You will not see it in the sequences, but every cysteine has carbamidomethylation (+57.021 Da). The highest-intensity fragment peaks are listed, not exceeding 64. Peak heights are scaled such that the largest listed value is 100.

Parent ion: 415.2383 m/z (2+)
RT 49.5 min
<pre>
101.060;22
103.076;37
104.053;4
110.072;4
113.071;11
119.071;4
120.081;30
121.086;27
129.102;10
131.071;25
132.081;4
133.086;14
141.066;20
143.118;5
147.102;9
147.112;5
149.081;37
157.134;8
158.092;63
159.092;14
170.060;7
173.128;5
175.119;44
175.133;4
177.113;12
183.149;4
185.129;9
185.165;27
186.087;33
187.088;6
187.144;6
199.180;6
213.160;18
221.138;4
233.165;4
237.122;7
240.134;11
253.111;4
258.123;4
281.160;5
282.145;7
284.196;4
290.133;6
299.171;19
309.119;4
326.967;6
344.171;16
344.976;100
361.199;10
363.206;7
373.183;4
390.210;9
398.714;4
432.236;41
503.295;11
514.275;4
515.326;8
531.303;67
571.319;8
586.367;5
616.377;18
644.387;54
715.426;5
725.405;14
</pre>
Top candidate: NALVAWR
P(correct): 99%
Modifications: none; Molecular formula: C38H60N12O9; Precursor mass error: +1.7 ppm; Matched intensity: 38%; Bonds covered: 6 of 6; Protein match: ABC transporter domain-containing protein (CHLRE_14g613950v5, A0A2K3CXF3); Residues: 30-36; Organism: Chlamydomonas reinhardtii; Measured neutral mass: 828.462 Da
Ion assignments: y1+ = 175.119, y2+ = 361.199, y3+ = 432.236, y4+ = 531.303, y5+ = 644.387, y6+ = 715.426, b2+ = 186.087, b3+ = 299.171, y2-NH3+ = 344.171, y4-NH3+ = 514.275, b3-H2O+ = 281.160, b3-NH3+ = 282.145, a2+ = 158.092, int ALV = 284.196, imm(W) = 159.092

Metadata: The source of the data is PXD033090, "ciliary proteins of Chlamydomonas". organism=Chlamydomonas reinhardtii. Conditions of this sample: strain: 21gr (CC-1690, mt+); genotype: wild type; material: cilia. Proteolytic enzyme: trypsin. The peptide ions were fragmented by HCD; the mass spectrometer was Q Exactive HF.